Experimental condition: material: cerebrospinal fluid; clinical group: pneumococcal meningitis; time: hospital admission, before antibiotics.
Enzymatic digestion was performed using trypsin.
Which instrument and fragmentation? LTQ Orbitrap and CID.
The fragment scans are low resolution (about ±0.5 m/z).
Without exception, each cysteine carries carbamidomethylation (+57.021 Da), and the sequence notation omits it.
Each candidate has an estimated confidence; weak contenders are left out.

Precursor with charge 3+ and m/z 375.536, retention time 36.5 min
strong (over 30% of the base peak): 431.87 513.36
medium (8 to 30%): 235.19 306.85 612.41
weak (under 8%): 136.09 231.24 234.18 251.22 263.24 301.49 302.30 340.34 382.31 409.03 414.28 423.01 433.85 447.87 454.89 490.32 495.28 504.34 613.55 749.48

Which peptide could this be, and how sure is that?
VYIHPFHLV (confidence 99%)

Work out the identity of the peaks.
136.09,imm Y
231.24,y2
235.19,a2
263.24,b2
306.85,y5^2
431.87,y7^2
447.87,b7^2
513.36,b4 or y8^2
612.41,y5
613.55,y5 iso1
749.48,y6